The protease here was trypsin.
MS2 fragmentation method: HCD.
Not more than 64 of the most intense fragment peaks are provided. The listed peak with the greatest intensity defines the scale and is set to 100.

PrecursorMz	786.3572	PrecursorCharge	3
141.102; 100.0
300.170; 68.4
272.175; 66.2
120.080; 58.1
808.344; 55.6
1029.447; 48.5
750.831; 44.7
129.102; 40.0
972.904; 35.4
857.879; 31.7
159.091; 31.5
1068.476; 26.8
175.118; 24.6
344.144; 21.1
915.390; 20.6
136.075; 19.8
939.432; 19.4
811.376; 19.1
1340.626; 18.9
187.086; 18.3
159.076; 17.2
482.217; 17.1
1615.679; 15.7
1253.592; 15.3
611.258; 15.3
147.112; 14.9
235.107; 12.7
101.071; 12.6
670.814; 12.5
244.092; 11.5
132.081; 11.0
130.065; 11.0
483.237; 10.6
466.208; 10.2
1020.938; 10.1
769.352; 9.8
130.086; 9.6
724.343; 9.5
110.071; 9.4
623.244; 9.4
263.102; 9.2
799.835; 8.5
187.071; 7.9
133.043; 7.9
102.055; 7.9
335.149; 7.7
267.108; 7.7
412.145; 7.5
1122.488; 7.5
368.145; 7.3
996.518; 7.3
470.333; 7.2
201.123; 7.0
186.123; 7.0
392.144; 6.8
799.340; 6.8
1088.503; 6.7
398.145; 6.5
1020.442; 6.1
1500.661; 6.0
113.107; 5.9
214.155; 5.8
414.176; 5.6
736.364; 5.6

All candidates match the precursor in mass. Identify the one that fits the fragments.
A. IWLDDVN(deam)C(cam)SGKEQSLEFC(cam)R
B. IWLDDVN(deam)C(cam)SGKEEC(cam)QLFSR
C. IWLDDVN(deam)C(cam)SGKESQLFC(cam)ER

Candidate A: IWLDDVN(deam)C(cam)SGKEQSLEFC(cam)R. Number of matched b and y ions: 21 for A, 16 for B and 18 for C.

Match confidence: confident
Explained peaks: 300.170 = b2, 272.175 = a2, 120.080 = immonium F, 808.344 = y13^2, 1029.447 = y17^2, 750.831 = y12^2, 972.904 = y16^2, 857.879 = y14^2, 159.091 = immonium W, 1068.476 = y8, 175.118 = y1, 344.144 = internal LDD, 915.390 = y15^2, 939.432 = y7, 811.376 = y6, 1340.626 = y11, 482.217 = y3, 1615.679 = y13, 1253.592 = y10, 611.258 = y4, 101.071 = immonium Q, 670.814 = y11^2, 1020.938 = y17-NH3^2, 724.343 = y5, 799.835 = y13-NH3^2, 133.043 = immonium C(cam), 102.055 = immonium E, 335.149 = y2, 1122.488 = y18^2, 201.123 = internal SL, 186.123 = internal GK, 799.340 = y13-H2O^2, 1020.442 = y17-H2O^2, 1500.661 = y12